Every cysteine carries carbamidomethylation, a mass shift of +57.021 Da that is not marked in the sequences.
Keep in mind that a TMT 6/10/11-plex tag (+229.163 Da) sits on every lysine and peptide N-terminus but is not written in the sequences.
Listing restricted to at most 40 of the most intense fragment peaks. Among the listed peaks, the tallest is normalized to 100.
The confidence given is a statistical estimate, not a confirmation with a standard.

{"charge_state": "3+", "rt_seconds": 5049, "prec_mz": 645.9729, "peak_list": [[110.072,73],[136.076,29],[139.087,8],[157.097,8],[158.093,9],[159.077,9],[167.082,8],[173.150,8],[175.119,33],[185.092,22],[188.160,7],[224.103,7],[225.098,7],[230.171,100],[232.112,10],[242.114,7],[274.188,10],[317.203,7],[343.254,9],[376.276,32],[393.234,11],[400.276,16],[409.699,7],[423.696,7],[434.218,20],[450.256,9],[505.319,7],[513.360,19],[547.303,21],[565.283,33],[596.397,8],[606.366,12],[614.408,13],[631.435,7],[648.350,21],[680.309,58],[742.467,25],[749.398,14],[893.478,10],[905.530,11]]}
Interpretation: YGDDM[Oxidation]TGTTTTLCVR
Estimated confidence: 99%
Precursor error: +2.7 ppm; Explained intensity: 50%; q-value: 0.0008; Measured neutral mass: 1934.897 Da
Assignments:
m/z 136.076: Y immonium
m/z 158.093: y1-17
m/z 175.119: y1
m/z 230.171: cleaved tag
m/z 274.188: y2
m/z 393.234: b1
m/z 434.218: y3
m/z 450.256: b2
m/z 547.303: y4
m/z 565.283: b3
m/z 648.350: y5
m/z 680.309: b4
m/z 749.398: y6
Apparently also in the isolation window: LGLTQYHSAETEK, 3+, precursor 645.69. Ions: y1 376.276, b2 400.276, y2 505.319, b3 513.360, y3 606.366, b4 614.408, b5 742.467, y6 893.478, b6 905.530

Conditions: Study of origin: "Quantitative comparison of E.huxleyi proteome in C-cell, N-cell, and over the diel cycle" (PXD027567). In terms of species, the sample is from Emiliania huxleyi. The digesting enzyme was trypsin. The instrument was Q Exactive HF, and the fragmentation method was HCD.